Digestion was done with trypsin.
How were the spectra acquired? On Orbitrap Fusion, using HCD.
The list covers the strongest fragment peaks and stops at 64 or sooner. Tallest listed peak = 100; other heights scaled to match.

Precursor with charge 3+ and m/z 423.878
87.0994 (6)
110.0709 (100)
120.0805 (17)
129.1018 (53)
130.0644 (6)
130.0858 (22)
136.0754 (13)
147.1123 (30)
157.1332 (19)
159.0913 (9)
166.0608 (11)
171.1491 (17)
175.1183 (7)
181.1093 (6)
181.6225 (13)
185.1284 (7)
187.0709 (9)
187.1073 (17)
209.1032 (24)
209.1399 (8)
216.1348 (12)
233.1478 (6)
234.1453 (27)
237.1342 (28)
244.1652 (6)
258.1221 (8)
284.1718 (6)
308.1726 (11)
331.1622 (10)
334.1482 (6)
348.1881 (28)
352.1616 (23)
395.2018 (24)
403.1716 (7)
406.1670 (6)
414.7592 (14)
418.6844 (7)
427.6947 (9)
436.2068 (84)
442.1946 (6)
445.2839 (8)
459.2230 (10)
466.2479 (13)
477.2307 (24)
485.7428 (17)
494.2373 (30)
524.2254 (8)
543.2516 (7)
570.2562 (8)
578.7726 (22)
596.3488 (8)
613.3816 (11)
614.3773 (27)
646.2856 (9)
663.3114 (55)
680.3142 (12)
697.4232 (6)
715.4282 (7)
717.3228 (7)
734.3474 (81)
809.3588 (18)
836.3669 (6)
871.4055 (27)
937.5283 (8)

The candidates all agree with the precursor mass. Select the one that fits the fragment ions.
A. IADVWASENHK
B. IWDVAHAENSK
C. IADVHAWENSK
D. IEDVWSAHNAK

(C)
Matches among the b and y ions: 8 for A, 5 for B, 12 for C and 2 for D.

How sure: firm, 99%
Assignments: 110.07 = immonium H, 436.21 = y7 2+, 734.35 = y6, 663.31 = y5, 129.10 = y1-H2O, 147.11 = y1, 348.19 = y3, 237.13 = int(VH), 234.15 = y2, 871.41 = y7, 477.23 = y4, 209.10 = int(HA), 352.16 = int(DVH), 578.77 = y10 2+, 130.09 = y1-NH3, 157.13 = a2, 485.74 = y8 2+, 216.13 = y2-H2O, 308.17 = int(VHA), 331.16 = y3-NH3, 459.22 = y4-H2O, 427.69 = y7-NH3 2+, 187.07 = int(AD), 159.09 = immonium W, 646.29 = y5-NH3, 258.12 = int(AW), 209.14 = int(VH-CO), 524.23 = int(HAWE), 570.26 = y10-NH3 2+, 185.13 = b2, 717.32 = y6-NH3, 543.25 = y9 2+, 181.11 = int(HA-CO)